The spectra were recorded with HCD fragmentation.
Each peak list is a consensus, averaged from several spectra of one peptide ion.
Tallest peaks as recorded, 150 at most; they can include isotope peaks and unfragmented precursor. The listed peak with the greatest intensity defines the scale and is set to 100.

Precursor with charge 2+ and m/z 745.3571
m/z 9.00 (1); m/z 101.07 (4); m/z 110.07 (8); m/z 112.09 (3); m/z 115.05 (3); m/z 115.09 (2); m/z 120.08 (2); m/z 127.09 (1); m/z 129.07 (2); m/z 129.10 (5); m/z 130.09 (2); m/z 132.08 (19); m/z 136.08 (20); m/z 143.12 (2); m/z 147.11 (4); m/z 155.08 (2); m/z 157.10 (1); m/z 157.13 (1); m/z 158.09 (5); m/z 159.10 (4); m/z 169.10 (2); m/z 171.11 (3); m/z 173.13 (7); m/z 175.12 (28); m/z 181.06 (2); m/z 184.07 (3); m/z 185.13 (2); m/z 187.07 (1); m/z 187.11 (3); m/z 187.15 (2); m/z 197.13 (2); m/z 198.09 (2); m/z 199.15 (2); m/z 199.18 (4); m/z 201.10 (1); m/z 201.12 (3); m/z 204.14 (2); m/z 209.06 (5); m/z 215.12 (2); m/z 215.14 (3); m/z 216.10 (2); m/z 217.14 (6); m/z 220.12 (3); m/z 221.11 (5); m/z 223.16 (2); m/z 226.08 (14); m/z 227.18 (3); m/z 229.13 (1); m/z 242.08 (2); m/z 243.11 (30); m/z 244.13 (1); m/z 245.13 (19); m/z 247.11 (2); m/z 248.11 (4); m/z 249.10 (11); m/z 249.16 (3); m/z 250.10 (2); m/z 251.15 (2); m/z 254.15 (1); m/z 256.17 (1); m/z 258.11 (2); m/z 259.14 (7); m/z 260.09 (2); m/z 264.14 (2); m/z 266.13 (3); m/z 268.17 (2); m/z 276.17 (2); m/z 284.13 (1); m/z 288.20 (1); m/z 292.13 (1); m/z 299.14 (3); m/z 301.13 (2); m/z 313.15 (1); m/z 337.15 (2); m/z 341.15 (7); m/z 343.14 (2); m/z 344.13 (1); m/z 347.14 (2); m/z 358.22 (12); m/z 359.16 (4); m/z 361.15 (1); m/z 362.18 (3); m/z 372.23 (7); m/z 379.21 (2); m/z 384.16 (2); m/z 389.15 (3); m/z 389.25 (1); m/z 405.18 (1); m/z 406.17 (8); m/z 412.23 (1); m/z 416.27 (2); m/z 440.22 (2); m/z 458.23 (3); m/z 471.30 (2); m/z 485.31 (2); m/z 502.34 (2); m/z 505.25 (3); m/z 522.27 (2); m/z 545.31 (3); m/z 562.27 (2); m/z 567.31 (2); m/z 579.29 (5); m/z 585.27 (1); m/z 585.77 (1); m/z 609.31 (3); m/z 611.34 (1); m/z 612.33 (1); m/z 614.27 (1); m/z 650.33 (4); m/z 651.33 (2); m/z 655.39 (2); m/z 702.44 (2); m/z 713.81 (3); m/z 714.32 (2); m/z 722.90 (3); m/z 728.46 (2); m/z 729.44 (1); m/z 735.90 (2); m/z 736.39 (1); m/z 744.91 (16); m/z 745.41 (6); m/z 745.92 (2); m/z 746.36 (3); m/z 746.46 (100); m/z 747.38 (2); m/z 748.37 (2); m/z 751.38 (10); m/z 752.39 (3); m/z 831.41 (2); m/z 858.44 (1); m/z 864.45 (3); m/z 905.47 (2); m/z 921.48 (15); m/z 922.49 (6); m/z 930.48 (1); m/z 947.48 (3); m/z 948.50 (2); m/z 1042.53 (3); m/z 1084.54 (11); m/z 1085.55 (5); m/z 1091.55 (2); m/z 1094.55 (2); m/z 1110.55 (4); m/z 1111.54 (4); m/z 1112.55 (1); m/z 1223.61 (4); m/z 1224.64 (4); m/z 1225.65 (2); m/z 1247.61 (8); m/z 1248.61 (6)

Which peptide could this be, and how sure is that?
- NQYYGITAGPAY(+15.99)R (confidence 0.99)

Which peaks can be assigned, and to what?
101.07 (imm(Q)), 112.09 (imm(R-NH3)), 136.08 (imm(Y)), 158.09 (y1-NH3), 175.12 (y1), 215.12 (a2), 226.08 (b2-NH3), 243.11 (b2), 337.15 (y2-NH3), 384.16 (int(YYG)), 389.15 (b3-NH3), 405.18 (int(GPAY(+15.99))), 406.17 (b3), 505.25 (y4-NH3), 522.27 (y4), 579.29 (y5), 650.33 (y6), 651.33 (y6 M+1), 751.38 (y7), 752.39 (y7 M+1), 921.48 (y9), 922.49 (y9 M+1), 1084.54 (y10), 1085.55 (y10 M+1), 1247.61 (y11), 1248.61 (y11 M+1)

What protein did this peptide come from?
Outer membrane protein X (ompX, P0A917), residues 83 to 95.

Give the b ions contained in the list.
b2 and b3.

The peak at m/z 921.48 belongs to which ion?
m/z 921.48 corresponds to y9, i.e. the last 9 residues (GITAGPAYR), charge 1+.